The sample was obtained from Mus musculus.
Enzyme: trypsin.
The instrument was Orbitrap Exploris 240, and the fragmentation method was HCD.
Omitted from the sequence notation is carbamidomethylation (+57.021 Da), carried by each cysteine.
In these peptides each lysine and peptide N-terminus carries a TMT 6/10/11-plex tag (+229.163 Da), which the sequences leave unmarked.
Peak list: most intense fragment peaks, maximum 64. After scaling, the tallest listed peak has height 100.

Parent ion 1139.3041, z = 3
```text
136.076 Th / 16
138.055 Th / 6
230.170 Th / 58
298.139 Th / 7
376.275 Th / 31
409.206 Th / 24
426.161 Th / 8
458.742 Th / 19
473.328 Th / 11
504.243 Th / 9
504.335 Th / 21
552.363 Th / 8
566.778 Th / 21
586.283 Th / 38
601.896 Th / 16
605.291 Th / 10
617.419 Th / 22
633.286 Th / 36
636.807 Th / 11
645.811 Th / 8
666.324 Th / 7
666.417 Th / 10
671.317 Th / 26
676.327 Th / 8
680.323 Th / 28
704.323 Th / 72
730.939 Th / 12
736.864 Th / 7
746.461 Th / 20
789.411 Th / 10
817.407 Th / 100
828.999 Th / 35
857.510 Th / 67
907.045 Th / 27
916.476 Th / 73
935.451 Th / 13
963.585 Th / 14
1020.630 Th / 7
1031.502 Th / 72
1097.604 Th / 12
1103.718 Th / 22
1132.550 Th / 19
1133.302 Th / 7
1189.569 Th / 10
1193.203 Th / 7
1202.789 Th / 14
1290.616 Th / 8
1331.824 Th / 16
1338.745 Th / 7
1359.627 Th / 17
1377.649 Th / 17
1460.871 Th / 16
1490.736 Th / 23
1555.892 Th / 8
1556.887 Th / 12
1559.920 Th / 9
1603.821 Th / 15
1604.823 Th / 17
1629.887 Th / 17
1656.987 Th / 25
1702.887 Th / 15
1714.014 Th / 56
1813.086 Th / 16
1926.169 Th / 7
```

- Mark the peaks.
  m/z 230.17: tag ion
m/z 376.28: y1
m/z 504.24: b3
m/z 504.34: y2
m/z 552.36: y5++
m/z 601.90: y6++
m/z 605.29: a4
m/z 617.42: y3
m/z 633.29: b4
m/z 666.42: y7++
m/z 676.33: a5
m/z 704.32: b5
m/z 730.94: y8++
m/z 746.46: y4
m/z 789.41: a6
m/z 817.41: b6
m/z 829.00: y10++
m/z 857.51: y11++
m/z 907.05: y12++
m/z 916.48: b7
m/z 963.59: y13++
m/z 1031.50: b8
m/z 1103.72: y5
m/z 1132.55: b9
m/z 1133.30: parent-H2O+++
m/z 1189.57: b10
m/z 1193.20: y18++
m/z 1202.79: y6
m/z 1290.62: b11
m/z 1331.82: y7
m/z 1377.65: b12
m/z 1460.87: y8
m/z 1490.74: b13
m/z 1603.82: b14
m/z 1604.82: b14 13C
m/z 1656.99: y10
m/z 1702.89: b15
m/z 1714.01: y11
m/z 1813.09: y12
m/z 1926.17: y13

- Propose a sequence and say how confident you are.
  GGCEAIVDTGTSLLVGPVEEVKELQK (prob. 99%)

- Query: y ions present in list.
  y1, y2, y3, y4, y5, y6, y7, y8, y10, y11, y12, y13 and y18.

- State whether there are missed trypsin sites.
  The sequence shows 1: after K22.

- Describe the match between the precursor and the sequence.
  From the calculated m/z, 1139.3036, an error of +0.5 ppm follows.